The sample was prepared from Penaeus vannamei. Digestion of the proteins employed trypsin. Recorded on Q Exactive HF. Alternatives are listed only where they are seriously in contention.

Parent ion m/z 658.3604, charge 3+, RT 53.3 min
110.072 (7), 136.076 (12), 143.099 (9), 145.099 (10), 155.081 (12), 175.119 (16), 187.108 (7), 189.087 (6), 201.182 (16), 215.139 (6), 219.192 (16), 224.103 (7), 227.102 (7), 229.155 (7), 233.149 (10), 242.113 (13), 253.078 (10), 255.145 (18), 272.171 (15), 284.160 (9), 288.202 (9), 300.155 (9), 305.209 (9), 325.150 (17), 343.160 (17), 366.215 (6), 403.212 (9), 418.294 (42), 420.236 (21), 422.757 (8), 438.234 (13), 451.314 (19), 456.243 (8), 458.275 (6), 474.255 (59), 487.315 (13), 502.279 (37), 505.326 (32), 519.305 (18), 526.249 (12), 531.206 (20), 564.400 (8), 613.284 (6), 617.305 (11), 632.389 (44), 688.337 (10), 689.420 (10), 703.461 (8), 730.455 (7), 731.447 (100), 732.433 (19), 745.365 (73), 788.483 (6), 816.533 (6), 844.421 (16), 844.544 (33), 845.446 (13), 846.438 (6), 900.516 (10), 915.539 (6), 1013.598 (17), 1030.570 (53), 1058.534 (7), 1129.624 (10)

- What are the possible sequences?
  [+304.2054]-LSPELADVVGADVMPR, 0.99

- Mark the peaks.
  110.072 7 ?
136.076 12 ?
143.099 9 ?
145.099 10 ?
155.081 12 ?
175.119 16 y1
187.108 7 ?
189.087 6 ?
201.182 16 ?
215.139 6 ?
219.192 16 ?
224.103 7 ?
227.102 7 ?
229.155 7 ?
233.149 10 ?
242.113 13 ?
253.078 10 ?
255.145 18 y2-NH3
272.171 15 y2
284.160 9 ?
288.202 9 ?
300.155 9 y5-H2O++
305.209 9 cleaved tag
325.150 17 ?
343.160 17 internal VGAD
366.215 6 ?
403.212 9 y3
418.294 42 b1
420.236 21 ?
422.757 8 ?
438.234 13 ?
451.314 19 ?
456.243 8 ?
458.275 6 ?
474.255 59 ?
487.315 13 b2-H2O
502.279 37 y4
505.326 32 b2
519.305 18 ?
526.249 12 internal PELAD
531.206 20 ?
564.400 8 ?
613.284 6 ?
617.305 11 y5
632.389 44 ?
688.337 10 y6
689.420 10 ?
703.461 8 ?
730.455 7 ?
731.447 100 ?
732.433 19 ?
745.365 73 y7
788.483 6 ?
816.533 6 ?
844.421 16 y8
844.544 33 ?
845.446 13 ?
846.438 6 ?
900.516 10 ?
915.539 6 b6
1013.598 17 ?
1030.570 53 b7
1058.534 7 y10
1129.624 10 b8

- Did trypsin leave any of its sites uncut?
  No missed sites.

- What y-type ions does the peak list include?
  y1, y2, y3, y4, y5, y6, y7, y8 and y10.

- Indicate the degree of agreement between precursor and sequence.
  The m/z calculates to 658.3608, so the error is -0.6 ppm.